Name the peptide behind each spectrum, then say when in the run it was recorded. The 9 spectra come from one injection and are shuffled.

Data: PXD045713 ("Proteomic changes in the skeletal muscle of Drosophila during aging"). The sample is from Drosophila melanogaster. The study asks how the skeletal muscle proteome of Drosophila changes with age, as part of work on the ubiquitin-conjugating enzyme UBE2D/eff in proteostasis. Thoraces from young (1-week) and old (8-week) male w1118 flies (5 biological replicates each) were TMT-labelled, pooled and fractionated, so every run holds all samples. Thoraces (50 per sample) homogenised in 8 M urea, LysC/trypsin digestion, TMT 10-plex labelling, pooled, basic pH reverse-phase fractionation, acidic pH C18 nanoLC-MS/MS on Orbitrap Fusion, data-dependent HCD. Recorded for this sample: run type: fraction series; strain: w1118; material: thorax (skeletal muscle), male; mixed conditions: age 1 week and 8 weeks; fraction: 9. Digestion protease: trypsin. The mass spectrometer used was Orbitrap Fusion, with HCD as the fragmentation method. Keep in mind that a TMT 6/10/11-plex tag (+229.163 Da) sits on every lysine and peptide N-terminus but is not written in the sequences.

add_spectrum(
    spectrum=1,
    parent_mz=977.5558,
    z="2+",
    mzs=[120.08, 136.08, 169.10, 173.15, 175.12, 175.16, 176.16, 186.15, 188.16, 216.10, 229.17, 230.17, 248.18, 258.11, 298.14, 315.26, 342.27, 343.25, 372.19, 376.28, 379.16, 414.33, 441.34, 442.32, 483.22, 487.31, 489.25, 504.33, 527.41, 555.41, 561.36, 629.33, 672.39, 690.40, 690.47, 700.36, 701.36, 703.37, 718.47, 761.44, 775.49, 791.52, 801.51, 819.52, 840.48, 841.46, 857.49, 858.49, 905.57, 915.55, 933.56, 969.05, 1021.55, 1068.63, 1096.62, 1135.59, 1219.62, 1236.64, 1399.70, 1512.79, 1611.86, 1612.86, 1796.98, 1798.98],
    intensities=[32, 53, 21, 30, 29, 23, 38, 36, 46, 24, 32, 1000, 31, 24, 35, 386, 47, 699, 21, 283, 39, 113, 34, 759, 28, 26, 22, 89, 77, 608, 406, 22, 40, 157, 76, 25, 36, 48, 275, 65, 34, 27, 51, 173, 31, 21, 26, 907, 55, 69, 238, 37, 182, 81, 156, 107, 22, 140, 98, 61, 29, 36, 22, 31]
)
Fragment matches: 136.08: imm Y; 169.10: internal PA; 216.10: internal TN; 230.17: intact tag; 258.11: internal AEG; 298.14: internal PAE; 315.26: a1+; 343.25: b1+; 376.28: y1+; 379.16: internal YTN; 414.33: a2+; 442.32: b2+; 483.22: internal PAEGQ; 487.31: y2-NH3+; 504.33: y2+; 527.41: a3+; 555.41: b3+; 561.36: y3+; 672.39: y4-H2O+; 690.40: y4+; 690.47: a4+; 700.36: y10++; 718.47: b4+; 761.44: y5+; 791.52: a5+; 801.51: b5-H2O+; 819.52: b5+; 840.48: y6-H2O+; 841.46: y6-NH3+; 858.49: y6+; 905.57: a6+; 915.55: b6-H2O+; 933.56: b6+; 969.05: parent-NH3++; 1021.55: y7+; 1068.63: a7+; 1096.62: b7+; 1135.59: y8+; 1219.62: y9-NH3+; 1236.64: y9+; 1399.70: y10+; 1512.79: y11+; 1611.86: y12+; 1612.86: y12+ isotope
Top candidate: IVLYTNYPAEGQK
Conf.: 99%
tR = 79.6 min

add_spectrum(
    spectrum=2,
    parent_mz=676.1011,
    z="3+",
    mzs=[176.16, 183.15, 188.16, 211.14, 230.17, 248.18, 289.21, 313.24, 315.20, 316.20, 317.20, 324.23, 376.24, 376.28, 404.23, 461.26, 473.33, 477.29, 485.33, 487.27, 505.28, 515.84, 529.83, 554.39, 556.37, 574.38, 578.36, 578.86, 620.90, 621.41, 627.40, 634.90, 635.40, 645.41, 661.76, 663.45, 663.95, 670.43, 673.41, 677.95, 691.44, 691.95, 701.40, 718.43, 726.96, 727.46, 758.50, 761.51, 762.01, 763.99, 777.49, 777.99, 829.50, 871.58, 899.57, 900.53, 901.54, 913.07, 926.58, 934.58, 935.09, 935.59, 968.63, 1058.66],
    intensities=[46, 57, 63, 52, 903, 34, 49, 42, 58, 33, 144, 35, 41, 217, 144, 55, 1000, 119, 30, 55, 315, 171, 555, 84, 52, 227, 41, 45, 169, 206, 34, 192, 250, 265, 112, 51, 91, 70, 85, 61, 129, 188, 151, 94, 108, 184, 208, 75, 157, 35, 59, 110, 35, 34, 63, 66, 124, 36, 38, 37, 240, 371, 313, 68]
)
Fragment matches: 183.15: internal PI-CO; 211.14: internal PI; 230.17: intact tag; 289.21: a1+; 317.20: b1+; 324.23: internal PIL; 376.24: a2+; 376.28: y1+; 404.23: b2+; 473.33: y2+; 477.29: a3+; 487.27: b3-H2O+; 505.28: b3+; 529.83: b6++; 554.39: internal PVK; 556.37: y3-H2O+; 574.38: y3+; 578.36: b7++; 578.86: b7++ isotope; 627.40: y4-H2O+; 634.90: b8++; 635.40: b8++ isotope; 645.41: y4+; 663.45: y8++; 670.43: parent-NH3+++; 673.41: a5+; 691.44: b9++; 691.95: b9++ isotope; 701.40: b5+; 726.96: b10++; 727.46: b10++ isotope; 758.50: y5+; 761.51: y10++; 777.49: b11++; 777.99: b11++ isotope; 871.58: y6+; 968.63: y7+; 1058.66: b6+
Top candidate: SSTPVKPILATPK
Conf.: 99%
tR = 65.9 min

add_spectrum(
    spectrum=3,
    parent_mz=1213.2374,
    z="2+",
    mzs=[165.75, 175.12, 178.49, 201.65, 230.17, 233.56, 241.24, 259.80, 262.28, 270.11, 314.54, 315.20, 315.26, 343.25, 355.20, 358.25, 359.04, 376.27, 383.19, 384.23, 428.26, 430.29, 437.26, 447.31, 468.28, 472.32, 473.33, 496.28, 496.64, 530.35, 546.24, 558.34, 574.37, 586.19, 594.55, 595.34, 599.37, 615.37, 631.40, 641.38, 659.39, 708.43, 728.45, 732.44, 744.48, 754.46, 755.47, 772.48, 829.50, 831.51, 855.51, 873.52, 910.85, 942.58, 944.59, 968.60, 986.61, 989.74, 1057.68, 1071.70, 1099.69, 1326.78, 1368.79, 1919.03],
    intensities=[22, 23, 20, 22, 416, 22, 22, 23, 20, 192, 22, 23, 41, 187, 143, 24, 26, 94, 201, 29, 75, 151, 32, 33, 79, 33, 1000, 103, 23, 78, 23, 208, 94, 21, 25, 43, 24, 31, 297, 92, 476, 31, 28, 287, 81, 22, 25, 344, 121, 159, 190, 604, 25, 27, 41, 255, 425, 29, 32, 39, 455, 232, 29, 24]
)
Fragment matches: 230.17: intact tag; 270.11: internal PGD; 315.26: a1+; 343.25: b1+; 376.27: y1+; 383.19: internal LPGD; 430.29: b2+; 473.33: y2+; 496.28: internal PGDII; 530.35: a3+; 558.34: b3+; 574.37: y3+; 595.34: internal PGDIIV; 615.37: y10++; 631.40: y4+; 641.38: b4-H2O+; 659.39: b4+; 732.44: y5+; 744.48: a5+; 754.46: b5-H2O+; 772.48: b5+; 831.51: y6+; 855.51: b6-H2O+; 873.52: b6+; 944.59: y7+; 968.60: b7-H2O+; 986.61: b7+; 1057.68: y8+; 1071.70: a8+; 1099.69: b8+; 1326.78: y11+; 1368.79: b11+
Top candidate: LSQTITLLPGDIIVTGTPK
Conf.: 99%
tR = 135.1 min

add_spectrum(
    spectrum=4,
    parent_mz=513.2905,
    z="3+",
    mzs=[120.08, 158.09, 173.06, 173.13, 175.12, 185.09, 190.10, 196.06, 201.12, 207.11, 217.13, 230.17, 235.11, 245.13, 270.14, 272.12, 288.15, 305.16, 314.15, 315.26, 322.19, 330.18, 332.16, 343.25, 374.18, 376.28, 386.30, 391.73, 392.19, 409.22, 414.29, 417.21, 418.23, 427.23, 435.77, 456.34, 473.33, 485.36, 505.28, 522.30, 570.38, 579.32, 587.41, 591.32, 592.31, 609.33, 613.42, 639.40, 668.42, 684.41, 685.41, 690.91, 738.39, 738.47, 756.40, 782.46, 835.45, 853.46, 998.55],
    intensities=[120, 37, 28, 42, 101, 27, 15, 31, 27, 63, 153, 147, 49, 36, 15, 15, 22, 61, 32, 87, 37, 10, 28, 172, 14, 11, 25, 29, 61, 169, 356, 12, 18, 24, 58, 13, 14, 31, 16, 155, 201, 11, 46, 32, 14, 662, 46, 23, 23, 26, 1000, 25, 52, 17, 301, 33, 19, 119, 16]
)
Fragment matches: 120.08: imm F; 158.09: y1-NH3+; 173.06: internal GD; 173.13: internal SL-CO; 175.12: y1+; 201.12: internal SL; 207.11: internal FS-CO; 217.13: internal PF-CO; 230.17: intact tag; 235.11: internal FS; 245.13: internal PF; 270.14: internal SLS-H2O; 272.12: internal VGD; 288.15: internal SLS; 305.16: y2-NH3+; 314.15: internal PFS-H2O; 315.26: a1+; 322.19: y2+; 332.16: internal PFS; 343.25: b1+; 386.30: a2+; 392.19: y3-NH3+; 409.22: y3+; 414.29: b2+; 418.23: y7-H2O++; 427.23: y7++; 485.36: a3+; 505.28: y4-NH3+; 522.30: y4+; 570.38: b4+; 591.32: y5-H2O+; 592.31: y5-NH3+; 609.33: y5+; 685.41: b5+; 738.39: y6-H2O+; 756.40: y6+; 782.46: b6+; 835.45: y7-H2O+; 853.46: y7+; 998.55: b8-H2O+
Top candidate: IAVGDPFSLSFR
Conf.: 99%
tR = 114.1 min

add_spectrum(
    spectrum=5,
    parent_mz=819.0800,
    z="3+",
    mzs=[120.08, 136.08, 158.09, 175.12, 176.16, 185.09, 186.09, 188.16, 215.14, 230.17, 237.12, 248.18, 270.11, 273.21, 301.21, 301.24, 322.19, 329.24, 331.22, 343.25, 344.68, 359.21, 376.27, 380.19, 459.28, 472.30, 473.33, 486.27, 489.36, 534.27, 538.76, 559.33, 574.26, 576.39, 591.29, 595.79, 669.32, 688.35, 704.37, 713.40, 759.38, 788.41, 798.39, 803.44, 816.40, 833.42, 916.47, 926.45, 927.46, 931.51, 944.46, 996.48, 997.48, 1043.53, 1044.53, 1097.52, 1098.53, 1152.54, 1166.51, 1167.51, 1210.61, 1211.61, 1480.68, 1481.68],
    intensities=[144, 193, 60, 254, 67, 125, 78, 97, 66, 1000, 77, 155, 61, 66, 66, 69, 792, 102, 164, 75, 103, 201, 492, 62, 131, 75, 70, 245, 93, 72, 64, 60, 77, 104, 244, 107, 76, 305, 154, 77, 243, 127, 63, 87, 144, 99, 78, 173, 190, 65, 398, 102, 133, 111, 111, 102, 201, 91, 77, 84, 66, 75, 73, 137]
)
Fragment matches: 120.08: imm F; 136.08: imm Y; 158.09: y1-NH3+; 175.12: y1+; 186.09: internal GQ; 215.14: internal TL; 230.17: intact tag; 270.11: internal GPD; 322.19: y2+; 331.22: b1+; 459.28: b2+; 534.27: y4+; 574.26: y5-NH3+; 591.29: y5+; 688.35: b4+; 704.37: y6+; 759.38: b5+; 788.41: a6+; 798.39: b6-H2O+; 816.40: b6+; 833.42: y7+; 916.47: a7+; 926.45: b7-H2O+; 927.46: b7-H2O+ isotope; 944.46: b7+; 996.48: y8+; 1043.53: b8+; 1044.53: b8+ isotope; 1097.52: y9+; 1210.61: y10+; 1211.61: y10+ isotope
Top candidate: TQNDAGQVTTLTYELGPDFR
Conf.: 99%
tR = 90.1 min

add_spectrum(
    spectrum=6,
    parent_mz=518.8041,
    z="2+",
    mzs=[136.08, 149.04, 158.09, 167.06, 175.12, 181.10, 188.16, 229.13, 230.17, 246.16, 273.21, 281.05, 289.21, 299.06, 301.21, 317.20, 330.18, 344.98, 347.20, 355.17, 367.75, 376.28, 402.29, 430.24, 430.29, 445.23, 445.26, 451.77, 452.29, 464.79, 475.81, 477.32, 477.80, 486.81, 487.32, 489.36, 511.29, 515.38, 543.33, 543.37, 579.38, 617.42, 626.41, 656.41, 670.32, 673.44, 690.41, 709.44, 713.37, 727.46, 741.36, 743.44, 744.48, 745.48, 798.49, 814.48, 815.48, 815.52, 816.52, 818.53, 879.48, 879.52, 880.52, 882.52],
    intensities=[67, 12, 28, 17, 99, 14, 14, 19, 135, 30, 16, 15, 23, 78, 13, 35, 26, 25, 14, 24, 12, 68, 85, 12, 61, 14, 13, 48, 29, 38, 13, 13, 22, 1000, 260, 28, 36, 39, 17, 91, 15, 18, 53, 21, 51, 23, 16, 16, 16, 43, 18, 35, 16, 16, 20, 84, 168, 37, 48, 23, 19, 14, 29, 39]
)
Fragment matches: 158.09: y1-NH3+; 175.12: y1+; 229.13: y2-NH3+; 230.17: intact tag; 246.16: y2+; 289.21: a1+; 317.20: b1+; 330.18: y3-NH3+; 347.20: y3+; 402.29: a2+; 430.24: y4-CH4SO+; 430.29: b2+; 486.81: parent-CH4SO++; 515.38: a3+; 543.33: y5-CH4SO+; 543.37: b3+; 626.41: b4-CH4SO+; 656.41: y6-CH4SO+; 690.41: b4+; 727.46: b5-CH4SO+; 798.49: b6-CH4SO+
Top candidate: SILM[Oxidation]TAR
Conf.: 99%
tR = 37.8 min

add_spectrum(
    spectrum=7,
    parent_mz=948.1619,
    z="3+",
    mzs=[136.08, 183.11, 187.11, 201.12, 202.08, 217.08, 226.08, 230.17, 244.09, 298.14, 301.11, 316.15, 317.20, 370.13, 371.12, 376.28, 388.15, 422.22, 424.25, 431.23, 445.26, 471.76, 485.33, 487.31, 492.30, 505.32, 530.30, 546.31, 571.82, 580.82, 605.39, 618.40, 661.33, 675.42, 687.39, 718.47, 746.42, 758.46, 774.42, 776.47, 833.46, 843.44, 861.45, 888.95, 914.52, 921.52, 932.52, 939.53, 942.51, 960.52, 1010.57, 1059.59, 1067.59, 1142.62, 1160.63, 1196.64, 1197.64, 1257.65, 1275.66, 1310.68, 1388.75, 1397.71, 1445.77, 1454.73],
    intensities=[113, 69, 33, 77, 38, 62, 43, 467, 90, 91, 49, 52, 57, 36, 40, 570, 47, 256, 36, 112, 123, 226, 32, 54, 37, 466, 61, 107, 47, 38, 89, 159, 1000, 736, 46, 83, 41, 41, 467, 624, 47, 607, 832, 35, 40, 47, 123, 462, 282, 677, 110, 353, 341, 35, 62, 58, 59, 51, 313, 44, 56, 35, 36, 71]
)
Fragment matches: 136.08: imm Y; 183.11: internal IS-H2O; 187.11: internal SV; 201.12: internal IS; 202.08: internal SN; 217.08: internal TD; 226.08: internal NE-H2O; 230.17: intact tag; 244.09: internal NE; 298.14: internal DIS-H2O; 301.11: internal NEG; 316.15: internal DIS; 317.20: b1+; 376.28: y1+; 388.15: internal GSNE; 445.26: b2+; 487.31: y2-H2O+; 505.32: y2+; 546.31: b3+; 618.40: y3+; 661.33: b4+; 675.42: y4+; 746.42: a5+; 758.46: y5-H2O+; 774.42: b5+; 776.47: y5+; 833.46: a6+; 843.44: b6-H2O+; 861.45: b6+; 921.52: y6-H2O+; 932.52: a7+; 939.53: y6+; 942.51: b7-H2O+; 960.52: b7+; 1010.57: y7+; 1059.59: b8+; 1067.59: y8+; 1142.62: b9-H2O+; 1160.63: b9+; 1196.64: y9+; 1197.64: y9+ isotope; 1257.65: b10-H2O+; 1275.66: b10+; 1310.68: y10+; 1388.75: b11+; 1397.71: y11+; 1445.77: b12+; 1454.73: y12+
Top candidate: SQTDISVVTDLGSNEGAYTGLEK
Conf.: 99%
tR = 92.2 min

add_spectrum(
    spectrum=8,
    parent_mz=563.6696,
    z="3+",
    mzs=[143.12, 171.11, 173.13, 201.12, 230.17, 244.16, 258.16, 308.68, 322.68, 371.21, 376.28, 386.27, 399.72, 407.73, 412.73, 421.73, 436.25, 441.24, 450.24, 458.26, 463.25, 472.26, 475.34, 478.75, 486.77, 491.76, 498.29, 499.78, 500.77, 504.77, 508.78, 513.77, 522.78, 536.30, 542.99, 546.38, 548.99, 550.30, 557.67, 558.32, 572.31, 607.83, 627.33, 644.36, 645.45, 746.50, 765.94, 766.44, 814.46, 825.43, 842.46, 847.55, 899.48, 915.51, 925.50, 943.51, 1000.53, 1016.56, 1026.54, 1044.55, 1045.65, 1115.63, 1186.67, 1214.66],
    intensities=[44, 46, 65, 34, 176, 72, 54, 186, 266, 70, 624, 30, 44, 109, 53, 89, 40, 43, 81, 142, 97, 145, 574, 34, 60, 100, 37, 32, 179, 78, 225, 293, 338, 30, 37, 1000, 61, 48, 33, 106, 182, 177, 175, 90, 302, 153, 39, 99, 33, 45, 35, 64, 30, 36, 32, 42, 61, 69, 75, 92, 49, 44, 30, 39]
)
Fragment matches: 143.12: internal VA-CO; 171.11: internal VA; 173.13: internal TV-CO; 201.12: internal TV; 230.17: intact tag; 258.16: b2++; 322.68: b3++; 371.21: b4++; 376.28: y1+; 386.27: b1+; 412.73: b5-H2O++; 421.73: b5++; 463.25: b6-H2O++; 472.26: b6++; 475.34: y2+; 498.29: b2-NH3+; 513.77: b7-H2O++; 522.78: b7++; 546.38: y3+; 557.67: parent-H2O+++; 572.31: b8++; 607.83: b9++; 627.33: b3-NH3+; 644.36: b3+; 645.45: y4+; 746.50: y5+; 814.46: a5+; 825.43: b5-NH3+; 842.46: b5+; 847.55: y6+; 915.51: a6+; 925.50: b6-H2O+; 943.51: b6+; 1016.56: a7+; 1026.54: b7-H2O+; 1044.55: b7+; 1045.65: y8+; 1186.67: a9+; 1214.66: b9+
Top candidate: REEPTTTVAVK
Conf.: 99%
tR = 33.2 min

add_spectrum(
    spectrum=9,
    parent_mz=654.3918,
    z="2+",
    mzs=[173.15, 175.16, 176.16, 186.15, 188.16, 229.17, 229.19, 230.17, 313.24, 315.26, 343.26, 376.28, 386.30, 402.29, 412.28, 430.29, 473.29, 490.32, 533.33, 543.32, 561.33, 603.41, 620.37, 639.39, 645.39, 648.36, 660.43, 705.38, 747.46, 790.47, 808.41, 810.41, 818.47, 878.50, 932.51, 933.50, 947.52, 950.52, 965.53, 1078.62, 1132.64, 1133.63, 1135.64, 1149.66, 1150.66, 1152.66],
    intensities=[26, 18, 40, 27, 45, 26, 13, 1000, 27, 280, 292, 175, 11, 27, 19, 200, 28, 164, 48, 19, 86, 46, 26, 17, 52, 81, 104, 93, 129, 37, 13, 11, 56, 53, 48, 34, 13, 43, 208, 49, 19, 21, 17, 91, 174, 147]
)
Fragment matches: 230.17: intact tag; 315.26: a1+; 343.26: b1+; 376.28: y1+; 402.29: a2+; 412.28: b2-H2O+; 430.29: b2+; 473.29: y2-NH3+; 490.32: y2+; 533.33: a3+; 543.32: b3-H2O+; 561.33: b3+; 603.41: y3+; 620.37: a4+; 645.39: parent-H2O++; 648.36: b4+; 660.43: y4+; 705.38: b5+; 747.46: y5+; 790.47: a6+; 818.47: b6+; 878.50: y6+; 932.51: b7+; 947.52: y7-H2O+; 965.53: y7+
Top candidate: ISMSGLNK
Conf.: 99%
tR = 60.9 min